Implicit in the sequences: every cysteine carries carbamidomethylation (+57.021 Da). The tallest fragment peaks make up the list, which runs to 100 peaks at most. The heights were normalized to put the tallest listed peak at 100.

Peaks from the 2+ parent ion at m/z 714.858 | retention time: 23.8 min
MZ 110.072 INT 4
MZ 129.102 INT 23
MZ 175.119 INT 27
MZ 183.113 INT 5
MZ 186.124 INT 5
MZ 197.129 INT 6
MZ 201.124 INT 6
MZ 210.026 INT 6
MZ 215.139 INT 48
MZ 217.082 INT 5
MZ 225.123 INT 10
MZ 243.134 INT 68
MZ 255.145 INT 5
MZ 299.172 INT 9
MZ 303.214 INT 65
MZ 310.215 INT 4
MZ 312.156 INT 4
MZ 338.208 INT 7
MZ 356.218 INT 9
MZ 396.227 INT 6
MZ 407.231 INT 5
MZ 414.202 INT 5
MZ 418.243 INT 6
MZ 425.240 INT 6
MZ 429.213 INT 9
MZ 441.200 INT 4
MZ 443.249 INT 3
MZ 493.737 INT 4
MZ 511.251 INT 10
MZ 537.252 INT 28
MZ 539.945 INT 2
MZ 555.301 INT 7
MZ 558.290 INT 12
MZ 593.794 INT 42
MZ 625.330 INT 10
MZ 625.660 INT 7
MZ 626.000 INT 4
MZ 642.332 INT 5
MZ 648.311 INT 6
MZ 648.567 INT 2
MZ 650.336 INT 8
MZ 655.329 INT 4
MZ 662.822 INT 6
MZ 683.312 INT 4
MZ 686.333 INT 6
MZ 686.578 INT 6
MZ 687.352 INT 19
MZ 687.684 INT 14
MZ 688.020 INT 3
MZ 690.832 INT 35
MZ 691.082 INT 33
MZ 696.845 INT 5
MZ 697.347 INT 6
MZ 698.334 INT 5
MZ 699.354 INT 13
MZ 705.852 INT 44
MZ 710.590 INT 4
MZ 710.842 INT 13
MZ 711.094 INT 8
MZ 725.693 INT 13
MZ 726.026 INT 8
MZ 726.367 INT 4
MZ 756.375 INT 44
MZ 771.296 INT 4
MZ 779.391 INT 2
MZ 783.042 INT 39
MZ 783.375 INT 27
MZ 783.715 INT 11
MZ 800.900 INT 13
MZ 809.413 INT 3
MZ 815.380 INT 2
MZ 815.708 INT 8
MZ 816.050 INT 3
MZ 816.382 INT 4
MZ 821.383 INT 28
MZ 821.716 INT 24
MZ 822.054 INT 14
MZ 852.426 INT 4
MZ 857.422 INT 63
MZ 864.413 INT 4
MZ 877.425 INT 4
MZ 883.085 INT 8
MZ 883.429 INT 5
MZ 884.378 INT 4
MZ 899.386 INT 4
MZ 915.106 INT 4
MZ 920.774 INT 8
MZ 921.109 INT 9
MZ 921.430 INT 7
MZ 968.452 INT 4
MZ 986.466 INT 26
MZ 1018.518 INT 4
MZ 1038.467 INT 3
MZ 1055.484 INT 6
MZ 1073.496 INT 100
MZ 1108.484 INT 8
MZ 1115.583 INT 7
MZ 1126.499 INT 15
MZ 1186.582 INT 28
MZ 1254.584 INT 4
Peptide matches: {"ELISETGGSHDKR": 0.99}
Modified residues: none; Formula: C58H97N19O23; Matched intensity: 55%; Cleavages seen: 12 of 12; Order taken from the database: none
Matched peaks: 175.119 [y1], 303.214 [y2], 418.243 [y3], 555.301 [y4], 642.332 [y5], 699.354 [y6], 756.375 [y7], 857.422 [y8], 429.213 [y8++], 986.466 [y9], 493.737 [y9++], 1073.496 [y10], 537.252 [y10++], 1186.582 [y11], 593.794 [y11++], 650.336 [y12++], 243.134 [b2], 356.218 [b3], 443.249 [b4], 1126.499 [b11], 968.452 [y9-H2O], 1055.484 [y10-H2O], 225.123 [b2-H2O], 338.208 [b3-H2O], 425.240 [b4-H2O], 655.329 [b6-H2O], 1108.484 [b11-H2O], 215.139 [a2], 705.852 [prec-H2O++], 183.113 [internal IS-H2O], 201.124 [internal IS], 217.082 [internal SE], 110.072 [imm(H)]

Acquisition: Taxon: Homo sapiens. Conditions of this sample: material: lung tissue; clinical group: lung adenocarcinoma tumor; method: nanoLC-MS/MS, Q Exactive Plus, data-dependent, label-free. Ions fragmented via HCD.